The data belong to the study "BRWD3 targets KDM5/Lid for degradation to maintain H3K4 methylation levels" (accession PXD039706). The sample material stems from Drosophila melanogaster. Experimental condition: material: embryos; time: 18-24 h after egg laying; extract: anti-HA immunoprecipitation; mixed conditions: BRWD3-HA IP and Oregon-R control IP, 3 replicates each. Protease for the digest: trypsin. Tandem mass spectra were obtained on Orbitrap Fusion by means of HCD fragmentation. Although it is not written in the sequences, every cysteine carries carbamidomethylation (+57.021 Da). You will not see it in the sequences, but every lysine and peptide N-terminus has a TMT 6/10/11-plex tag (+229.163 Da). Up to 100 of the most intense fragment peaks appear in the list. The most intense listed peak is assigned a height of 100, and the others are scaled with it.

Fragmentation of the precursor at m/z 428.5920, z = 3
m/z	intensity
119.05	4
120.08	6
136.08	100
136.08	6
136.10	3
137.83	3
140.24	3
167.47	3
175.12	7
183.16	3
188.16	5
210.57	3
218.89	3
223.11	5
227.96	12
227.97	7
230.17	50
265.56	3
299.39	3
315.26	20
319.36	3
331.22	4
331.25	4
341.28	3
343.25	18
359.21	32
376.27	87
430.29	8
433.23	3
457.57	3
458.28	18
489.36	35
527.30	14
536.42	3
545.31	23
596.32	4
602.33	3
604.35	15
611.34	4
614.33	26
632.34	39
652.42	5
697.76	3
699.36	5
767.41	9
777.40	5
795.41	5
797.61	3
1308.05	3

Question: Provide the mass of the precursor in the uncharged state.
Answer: Evaluating 3 × (m/z − 1.00728) gives 1282.754 Da.

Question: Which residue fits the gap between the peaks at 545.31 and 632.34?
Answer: Gap: 87.03 | Match: serine (S) | Residue mass: 87.03

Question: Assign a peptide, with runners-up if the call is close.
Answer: EVSSYIK, 99%

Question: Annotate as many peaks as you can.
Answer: 136.08 = imm(Y), 376.27 = y(1), 230.17 = whole tag, 632.34 = b(4), 489.36 = y(2), 359.21 = b(1), 614.33 = b(4)-H2O, 545.31 = b(3), 458.28 = b(2), 604.35 = a(4), 527.30 = b(3)-H2O, 767.41 = a(5), 430.29 = a(2), 652.42 = y(3), 777.40 = b(5)-H2O, 795.41 = b(5), 331.22 = a(1)